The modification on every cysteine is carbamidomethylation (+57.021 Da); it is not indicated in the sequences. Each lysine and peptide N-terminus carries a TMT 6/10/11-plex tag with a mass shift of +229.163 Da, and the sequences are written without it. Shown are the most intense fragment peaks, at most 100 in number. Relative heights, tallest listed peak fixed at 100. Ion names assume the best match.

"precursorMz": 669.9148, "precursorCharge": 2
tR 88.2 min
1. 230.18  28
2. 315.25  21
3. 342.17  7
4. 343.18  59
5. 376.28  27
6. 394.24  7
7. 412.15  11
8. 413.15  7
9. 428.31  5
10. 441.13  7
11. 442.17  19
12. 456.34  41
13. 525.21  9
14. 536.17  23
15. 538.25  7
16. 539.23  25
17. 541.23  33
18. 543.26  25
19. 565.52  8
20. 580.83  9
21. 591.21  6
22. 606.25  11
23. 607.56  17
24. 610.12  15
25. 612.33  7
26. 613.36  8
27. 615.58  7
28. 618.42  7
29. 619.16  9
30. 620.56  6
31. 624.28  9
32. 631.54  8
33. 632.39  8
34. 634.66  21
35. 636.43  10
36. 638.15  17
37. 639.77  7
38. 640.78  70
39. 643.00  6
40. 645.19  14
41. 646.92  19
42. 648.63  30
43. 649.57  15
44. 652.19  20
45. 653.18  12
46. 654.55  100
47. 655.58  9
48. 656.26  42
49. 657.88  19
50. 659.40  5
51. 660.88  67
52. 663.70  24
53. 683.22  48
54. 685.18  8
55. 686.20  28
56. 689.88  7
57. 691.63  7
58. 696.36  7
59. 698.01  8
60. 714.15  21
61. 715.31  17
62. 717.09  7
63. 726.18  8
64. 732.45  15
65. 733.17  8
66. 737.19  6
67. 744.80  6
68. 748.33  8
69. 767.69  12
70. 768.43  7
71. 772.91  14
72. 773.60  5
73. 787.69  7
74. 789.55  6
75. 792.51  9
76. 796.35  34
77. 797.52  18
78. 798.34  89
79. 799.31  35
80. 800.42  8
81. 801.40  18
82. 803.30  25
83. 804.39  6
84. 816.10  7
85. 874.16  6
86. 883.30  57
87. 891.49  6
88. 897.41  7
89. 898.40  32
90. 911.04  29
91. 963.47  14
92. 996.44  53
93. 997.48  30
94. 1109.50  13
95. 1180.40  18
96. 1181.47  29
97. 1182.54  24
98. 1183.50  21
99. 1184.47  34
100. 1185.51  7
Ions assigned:
660.88	precursor-H2O²⁺
343.18	b1
883.30	y5
996.44	y6
683.22	y3
656.26	b4
456.34	b2
796.35	y4
997.48	y6 M+1
376.28	y1
803.30	b5
543.26	b3
536.17	y2
315.25	a1
442.17	y5²⁺
797.52	y4 M+1
963.47	b6
525.21	b3-H2O
804.39	b5 M+1
428.31	a2
Top hit: IISLFCK, 0.99
Modified residues: only the fixed ones
Elemental formula: C57[13C]8H109N11[15N]2O14S
Monoisotopic mass: 1337.8147 Da
Error: +0.3 ppm
Bonds covered: 6 of 6
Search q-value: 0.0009
Protein match: Preferentially expressed antigen in melanoma-like protein 7 (Pramel7, Q810Y8)
Species: Mus musculus
Observed mass: 1337.815 Da

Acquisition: The sample derives from Mus musculus. Protease: trypsin. The fragments were produced by CID. MS2 resolution: low (0.5 m/z tolerance).